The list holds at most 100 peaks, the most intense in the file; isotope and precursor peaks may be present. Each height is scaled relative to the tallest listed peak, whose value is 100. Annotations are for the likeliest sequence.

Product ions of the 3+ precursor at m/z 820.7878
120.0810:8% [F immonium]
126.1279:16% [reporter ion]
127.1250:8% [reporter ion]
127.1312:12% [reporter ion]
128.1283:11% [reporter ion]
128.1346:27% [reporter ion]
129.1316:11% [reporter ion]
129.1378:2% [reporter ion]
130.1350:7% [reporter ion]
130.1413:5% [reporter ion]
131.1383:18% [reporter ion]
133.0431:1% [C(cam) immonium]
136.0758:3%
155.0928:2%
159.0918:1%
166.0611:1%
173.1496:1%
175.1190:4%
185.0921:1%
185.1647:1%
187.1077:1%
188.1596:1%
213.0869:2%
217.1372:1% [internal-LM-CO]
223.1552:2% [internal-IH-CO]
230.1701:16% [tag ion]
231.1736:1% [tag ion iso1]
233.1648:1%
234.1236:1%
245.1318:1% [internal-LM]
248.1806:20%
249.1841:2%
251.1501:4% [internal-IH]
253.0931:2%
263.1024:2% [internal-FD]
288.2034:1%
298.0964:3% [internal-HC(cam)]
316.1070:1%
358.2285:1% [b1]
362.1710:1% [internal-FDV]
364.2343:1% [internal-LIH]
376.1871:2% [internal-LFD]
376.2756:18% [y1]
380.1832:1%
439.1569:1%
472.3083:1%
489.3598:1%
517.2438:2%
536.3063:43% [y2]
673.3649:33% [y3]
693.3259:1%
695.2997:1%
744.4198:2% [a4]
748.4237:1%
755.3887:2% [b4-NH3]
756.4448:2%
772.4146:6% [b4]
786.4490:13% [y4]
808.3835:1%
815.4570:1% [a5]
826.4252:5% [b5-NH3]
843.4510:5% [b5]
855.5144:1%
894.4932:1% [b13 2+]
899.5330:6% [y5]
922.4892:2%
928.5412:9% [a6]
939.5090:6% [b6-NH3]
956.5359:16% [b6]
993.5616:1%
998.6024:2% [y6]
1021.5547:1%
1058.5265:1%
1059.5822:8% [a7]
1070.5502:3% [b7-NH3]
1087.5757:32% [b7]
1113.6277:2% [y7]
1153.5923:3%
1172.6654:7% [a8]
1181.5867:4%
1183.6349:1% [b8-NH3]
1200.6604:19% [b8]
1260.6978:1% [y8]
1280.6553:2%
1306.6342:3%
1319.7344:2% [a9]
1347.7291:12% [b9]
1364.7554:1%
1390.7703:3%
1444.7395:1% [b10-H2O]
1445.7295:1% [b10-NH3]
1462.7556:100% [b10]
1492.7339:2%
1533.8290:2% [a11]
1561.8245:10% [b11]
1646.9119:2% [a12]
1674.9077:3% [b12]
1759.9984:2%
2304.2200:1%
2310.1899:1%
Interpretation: (tmt)-QRQ(deam)EALMLFDVLIHC(cam)K(tmt)
ID confidence: 95%
Mods: a TMT 6/10/11-plex tag on the N-terminus, deamidation on Q3, carbamidomethylation on C15 and a TMT 6/10/11-plex tag on K16
Monoisotopic mass: 2459.3435 Da
Error: -0.8 ppm
Matched intensity: 86%
Bonds covered: 13 of 15
Neutral mass: 2459.342 Da

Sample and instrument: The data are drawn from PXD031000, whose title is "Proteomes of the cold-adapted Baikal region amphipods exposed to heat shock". Proteolytic enzyme: trypsin. The measurements were made on Q Exactive. Fragment peaks have been charge-reduced to 1+ wherever their charge could be determined.